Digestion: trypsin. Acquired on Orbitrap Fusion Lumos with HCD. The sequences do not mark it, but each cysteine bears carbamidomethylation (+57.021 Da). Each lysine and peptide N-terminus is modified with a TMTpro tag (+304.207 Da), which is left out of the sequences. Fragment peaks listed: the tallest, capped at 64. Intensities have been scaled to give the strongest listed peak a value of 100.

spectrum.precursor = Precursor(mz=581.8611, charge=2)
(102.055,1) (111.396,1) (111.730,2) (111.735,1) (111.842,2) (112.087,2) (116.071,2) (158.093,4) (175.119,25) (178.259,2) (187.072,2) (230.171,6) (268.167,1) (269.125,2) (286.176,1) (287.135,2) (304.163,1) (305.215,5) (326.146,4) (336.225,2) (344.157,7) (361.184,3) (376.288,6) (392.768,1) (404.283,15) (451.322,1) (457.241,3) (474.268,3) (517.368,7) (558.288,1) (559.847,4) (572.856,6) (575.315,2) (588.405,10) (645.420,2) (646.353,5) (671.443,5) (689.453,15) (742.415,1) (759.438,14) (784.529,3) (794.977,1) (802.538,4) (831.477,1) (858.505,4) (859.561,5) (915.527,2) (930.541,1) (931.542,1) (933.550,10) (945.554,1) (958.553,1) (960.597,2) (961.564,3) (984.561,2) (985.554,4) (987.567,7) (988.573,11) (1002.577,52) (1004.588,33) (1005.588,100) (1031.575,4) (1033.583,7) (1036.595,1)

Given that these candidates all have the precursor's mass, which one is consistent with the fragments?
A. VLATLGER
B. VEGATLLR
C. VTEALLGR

A, i.e. VLATLGER. Count the b and y ions that match: 13 for A, 3 for B and 3 for C.

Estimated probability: 0.99
Marked peaks: 175.119 y1, 404.283 b1, 689.453 b4, 759.438 y7, 588.405 b3, 517.368 b2, 344.157 y3-NH3, 572.856 prec-H2O++, 376.288 a1, 859.561 b6, 671.443 b4-H2O, 646.353 y6, 305.215 whole tag, 158.093 y1-NH3, 802.538 b5, 457.241 y4-NH3, 474.268 y4, 361.184 y3, 784.529 b5-H2O, 575.315 y5, 287.135 y2-NH3, 112.087 imm. R-NH3, 558.288 y5-NH3, 286.176 internal LAT, 742.415 y7-NH3, 268.167 internal LAT-H2O, 102.055 imm. E, 304.163 y2